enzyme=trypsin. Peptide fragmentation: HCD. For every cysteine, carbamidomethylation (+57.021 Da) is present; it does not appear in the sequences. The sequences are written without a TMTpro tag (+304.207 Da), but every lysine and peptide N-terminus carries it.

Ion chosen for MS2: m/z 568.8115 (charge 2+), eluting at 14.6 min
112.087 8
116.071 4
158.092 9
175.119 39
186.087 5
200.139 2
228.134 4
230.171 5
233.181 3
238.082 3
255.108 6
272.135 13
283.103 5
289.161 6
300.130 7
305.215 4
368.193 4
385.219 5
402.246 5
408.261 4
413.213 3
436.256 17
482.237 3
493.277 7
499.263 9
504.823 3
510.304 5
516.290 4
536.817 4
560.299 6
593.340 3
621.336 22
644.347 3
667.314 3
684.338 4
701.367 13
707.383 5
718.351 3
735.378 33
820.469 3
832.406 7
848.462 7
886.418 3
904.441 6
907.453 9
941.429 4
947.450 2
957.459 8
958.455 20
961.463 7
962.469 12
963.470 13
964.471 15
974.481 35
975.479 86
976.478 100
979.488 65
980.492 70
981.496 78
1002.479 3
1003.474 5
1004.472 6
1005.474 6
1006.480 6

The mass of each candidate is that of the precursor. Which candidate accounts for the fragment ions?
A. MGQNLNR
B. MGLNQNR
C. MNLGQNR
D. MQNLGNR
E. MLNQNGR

Answer: A, MGQNLNR.

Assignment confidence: almost certain
Peaks accounted for: Imm-R-NH3 112.087, y1-NH3+ 158.092, y1+ 175.119, y2-NH3+ 272.135, y2+ 289.161, internal-GQN 300.130, intact tag 305.215, y3-NH3+ 385.219, y3+ 402.246, a1+ 408.261, internal-GQNL 413.213, b1+ 436.256, b2+ 493.277, y4-NH3+ 499.263, y4+ 516.290, p-NH3++ 560.299, a3+ 593.340, b3+ 621.336, y5+ 644.347, y6-NH3+ 684.338, y6+ 701.367, a4+ 707.383, b4-NH3+ 718.351, b4+ 735.378, a5+ 820.469, b5+ 848.462